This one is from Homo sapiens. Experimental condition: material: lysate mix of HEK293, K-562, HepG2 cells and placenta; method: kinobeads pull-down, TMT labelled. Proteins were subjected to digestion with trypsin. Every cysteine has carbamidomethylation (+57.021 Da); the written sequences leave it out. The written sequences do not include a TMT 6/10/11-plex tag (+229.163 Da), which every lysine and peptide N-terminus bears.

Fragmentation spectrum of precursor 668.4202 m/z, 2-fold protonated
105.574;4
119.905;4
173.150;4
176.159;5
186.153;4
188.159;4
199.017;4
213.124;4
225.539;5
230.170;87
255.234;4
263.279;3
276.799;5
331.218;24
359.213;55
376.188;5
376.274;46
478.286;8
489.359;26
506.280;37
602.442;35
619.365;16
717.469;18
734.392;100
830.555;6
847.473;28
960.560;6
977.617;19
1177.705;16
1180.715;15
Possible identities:
1. EFIDLLK: 0.99
Modified residues: only the fixed ones
Precursor mass error: +3.2 ppm
Explained intensity: 87%
Protein: Homeodomain-interacting protein kinase 2 (HIPK2, Q9H2X6)
Residues: 499-505
Residues whose order the peaks leave open: none
Peaks accounted for:
intact tag: 230.170
a1: 331.218
b1: 359.213
FID internal: 376.188
y1: 376.274
a2: 478.286
y2: 489.359
b2: 506.280
y3: 602.442
b3: 619.365
y4: 717.469
b4: 734.392
y5: 830.555
b5: 847.473
b6: 960.560
y6: 977.617